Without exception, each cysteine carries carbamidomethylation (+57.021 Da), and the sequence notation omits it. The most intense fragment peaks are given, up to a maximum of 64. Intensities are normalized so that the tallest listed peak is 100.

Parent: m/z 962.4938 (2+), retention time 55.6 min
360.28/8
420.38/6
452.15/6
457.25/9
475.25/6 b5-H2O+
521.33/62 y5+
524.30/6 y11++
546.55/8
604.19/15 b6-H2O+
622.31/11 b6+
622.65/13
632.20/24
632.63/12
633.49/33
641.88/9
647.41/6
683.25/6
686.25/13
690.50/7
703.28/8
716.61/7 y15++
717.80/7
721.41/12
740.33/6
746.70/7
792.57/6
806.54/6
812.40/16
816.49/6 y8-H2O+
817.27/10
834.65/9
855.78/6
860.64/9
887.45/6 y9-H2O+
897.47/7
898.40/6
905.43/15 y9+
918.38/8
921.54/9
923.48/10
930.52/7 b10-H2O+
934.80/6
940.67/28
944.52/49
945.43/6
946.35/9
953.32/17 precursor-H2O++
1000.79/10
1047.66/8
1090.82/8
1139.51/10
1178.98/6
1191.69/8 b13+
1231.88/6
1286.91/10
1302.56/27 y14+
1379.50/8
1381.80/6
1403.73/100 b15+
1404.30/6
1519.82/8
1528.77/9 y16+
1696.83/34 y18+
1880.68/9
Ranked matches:
1. ARPAPEAALAAATPDSATSR [confident, 99%]
Mods: none; Molecular formula: C80H134N26O29; Calculated monoisotopic mass: 1922.9810 Da; Precursor mass error: -4.1 ppm; Intensity explained: 40%; Cleavages seen: 8 of 19; From protein: Autophagy-related protein 9 (AB1Y20_008658, A0AB34ITV7); Position in protein: 417-436; Observed mass: 1922.973 Da; Order not fixed by the main ion series: A1-R2, P3-A4, A7-L9, A12-T13, P14-D15, S16-R20

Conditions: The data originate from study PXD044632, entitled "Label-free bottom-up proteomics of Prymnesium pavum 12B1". The material is from Prymnesium parvum. Sample conditions: strain: 12B1; material: lyophilized cell pellet; extract: tryptic peptides (urea/SDS lysate). The peptides result from digestion with trypsin. Spectra from Orbitrap Fusion, fragmentation method CID. Expect fragment mass errors of up to 0.5 m/z.